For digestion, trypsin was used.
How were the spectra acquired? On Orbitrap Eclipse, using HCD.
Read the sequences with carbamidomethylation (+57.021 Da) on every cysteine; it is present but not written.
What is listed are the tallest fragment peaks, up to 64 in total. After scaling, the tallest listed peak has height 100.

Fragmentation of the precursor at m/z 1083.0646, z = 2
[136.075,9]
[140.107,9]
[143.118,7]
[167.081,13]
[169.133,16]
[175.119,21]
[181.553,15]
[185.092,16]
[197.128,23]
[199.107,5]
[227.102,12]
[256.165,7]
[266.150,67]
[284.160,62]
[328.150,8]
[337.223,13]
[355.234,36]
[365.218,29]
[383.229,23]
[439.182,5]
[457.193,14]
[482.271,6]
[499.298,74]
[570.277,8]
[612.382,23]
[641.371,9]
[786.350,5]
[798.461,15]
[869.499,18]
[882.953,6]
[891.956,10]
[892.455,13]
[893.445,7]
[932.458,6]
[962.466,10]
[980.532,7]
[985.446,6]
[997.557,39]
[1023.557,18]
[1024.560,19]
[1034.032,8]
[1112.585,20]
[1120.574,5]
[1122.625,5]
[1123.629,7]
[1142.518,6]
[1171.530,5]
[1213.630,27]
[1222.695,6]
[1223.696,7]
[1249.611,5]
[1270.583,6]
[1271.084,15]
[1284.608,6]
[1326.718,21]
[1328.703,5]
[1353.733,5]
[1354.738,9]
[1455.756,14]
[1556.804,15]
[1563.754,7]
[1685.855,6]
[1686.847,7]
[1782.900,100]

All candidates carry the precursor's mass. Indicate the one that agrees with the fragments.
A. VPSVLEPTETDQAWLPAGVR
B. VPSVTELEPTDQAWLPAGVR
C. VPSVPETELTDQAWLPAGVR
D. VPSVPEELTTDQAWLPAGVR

Answer: C
Compare the matched b and y ions: 13 for A, 13 for B, 17 for C and 15 for D.

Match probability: 0.99
Labelled peaks: 167.081 = internal PS-H2O, 169.133 = a2, 175.119 = y1, 185.092 = internal PS, 197.128 = b2, 199.107 = internal PE-CO, 227.102 = internal PE, 256.165 = a3, 266.150 = b3-H2O, 284.160 = b3, 328.150 = internal PET, 355.234 = a4, 365.218 = b4-H2O, 383.229 = b4, 457.193 = internal PETE, 482.271 = y5-NH3, 499.298 = y5, 570.277 = internal PETEL, 612.382 = y6, 798.461 = y7, 869.499 = y8, 882.953 = y16-H2O 2+, 891.956 = y16 2+, 892.455 = y16 2+ iso1, 980.532 = y9-NH3, 997.557 = y9, 1112.585 = y10, 1213.630 = y11, 1326.718 = y12, 1455.756 = y13, 1556.804 = y14, 1685.855 = y15, 1686.847 = y15 iso1, 1782.900 = y16